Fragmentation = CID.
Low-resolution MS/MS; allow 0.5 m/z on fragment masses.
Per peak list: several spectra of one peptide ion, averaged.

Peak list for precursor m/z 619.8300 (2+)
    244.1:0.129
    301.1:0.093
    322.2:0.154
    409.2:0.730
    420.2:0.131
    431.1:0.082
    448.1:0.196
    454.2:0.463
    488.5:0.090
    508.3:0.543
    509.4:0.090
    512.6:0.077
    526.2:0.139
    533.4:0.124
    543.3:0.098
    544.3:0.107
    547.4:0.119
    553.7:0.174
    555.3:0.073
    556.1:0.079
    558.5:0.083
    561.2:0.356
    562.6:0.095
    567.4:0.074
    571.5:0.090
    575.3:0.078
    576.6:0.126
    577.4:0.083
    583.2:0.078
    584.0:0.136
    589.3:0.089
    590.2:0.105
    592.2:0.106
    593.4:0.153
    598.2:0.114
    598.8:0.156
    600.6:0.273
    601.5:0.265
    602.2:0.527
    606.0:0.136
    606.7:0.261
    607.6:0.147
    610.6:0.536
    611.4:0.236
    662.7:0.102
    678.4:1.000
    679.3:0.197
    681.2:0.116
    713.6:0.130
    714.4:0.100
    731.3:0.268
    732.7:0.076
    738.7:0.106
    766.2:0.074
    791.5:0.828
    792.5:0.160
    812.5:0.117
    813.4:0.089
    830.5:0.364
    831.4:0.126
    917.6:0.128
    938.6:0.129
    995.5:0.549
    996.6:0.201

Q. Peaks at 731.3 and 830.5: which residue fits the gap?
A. A residue mass of 99.1, that of valine (V), matches the observed gap of 99.2.

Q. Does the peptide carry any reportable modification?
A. The answer is no.

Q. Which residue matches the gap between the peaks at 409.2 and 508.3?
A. Delta = 99.1; match: valine (V) (residue mass 99.1).

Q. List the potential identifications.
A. DQGFLGLVSFR - 0.99

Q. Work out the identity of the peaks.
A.
b(2) 244.1
b(3) 301.1
y(2) 322.2
y(3) 409.2
a(4) 420.2
b(4)-NH3 431.1
b(4) 448.1
y(4) 508.3
y(4) M+1 509.4
b(5)-H2O 543.3
b(5)-NH3 544.3
b(5) 561.2
p-H2O 2+ 610.6
y(6) 678.4
y(6) M+1 679.3
b(7) 731.3
y(7) 791.5
y(7) M+1 792.5
b(8)-H2O 812.5
b(8) 830.5
b(8) M+1 831.4
b(9) 917.6
y(8) 938.6
y(9) 995.5
y(9) M+1 996.6

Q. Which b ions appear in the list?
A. b2, b3, b4, b5, b7, b8 and b9.

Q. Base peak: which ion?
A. m/z 678.4 is assigned as y(6), that is, the last 6 residues (GLVSFR), charge 1+.

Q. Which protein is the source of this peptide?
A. E3 ubiquitin-protein ligase pub3 (pub3, O14326), residues 82 to 92.

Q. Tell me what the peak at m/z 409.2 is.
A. The annotation at m/z 409.2 is y(3), which stands for the last 3 residues (SFR), charge 1+.